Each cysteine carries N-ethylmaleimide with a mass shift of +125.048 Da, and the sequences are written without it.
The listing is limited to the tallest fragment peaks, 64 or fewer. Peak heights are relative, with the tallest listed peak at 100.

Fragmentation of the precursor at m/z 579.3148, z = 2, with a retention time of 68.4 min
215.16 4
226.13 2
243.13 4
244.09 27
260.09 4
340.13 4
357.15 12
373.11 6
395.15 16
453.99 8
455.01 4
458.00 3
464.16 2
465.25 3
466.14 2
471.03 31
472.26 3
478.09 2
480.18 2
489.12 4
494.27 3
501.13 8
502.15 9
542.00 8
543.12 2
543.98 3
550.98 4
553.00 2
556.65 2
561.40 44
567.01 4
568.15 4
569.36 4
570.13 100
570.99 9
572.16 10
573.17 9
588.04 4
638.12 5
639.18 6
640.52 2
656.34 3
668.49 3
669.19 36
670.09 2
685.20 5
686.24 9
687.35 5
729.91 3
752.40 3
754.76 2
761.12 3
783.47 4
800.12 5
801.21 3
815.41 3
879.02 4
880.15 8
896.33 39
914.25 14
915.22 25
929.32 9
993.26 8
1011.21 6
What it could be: {"EIDMVVNIPK": "99%"}
Mods: none; Formula: C51H88N12O16S; Theoretical neutral mass: 1156.6162 Da; Precursor mass error: -1.0 ppm; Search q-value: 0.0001; Measured neutral mass: 1156.615 Da; Order taken from the database: E1-I2, P9-K10
Explained peaks: b8-H2O at 896.33; y6 at 669.19; y4 at 471.03; y2 at 244.09; y8 at 915.22; b8 at 914.25; y3 at 357.15; y4-NH3 at 453.99; b9-H2O at 993.26; y7 at 800.12; b5 at 588.04; b4 at 489.12; y4-NH3 isotope at 455.01; y6 isotope at 670.09

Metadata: The proteins were cleaved with trypsin. Mass spectrometer Orbitrap Fusion Lumos, fragmentation CID. Expect fragment mass errors of up to 0.5 m/z.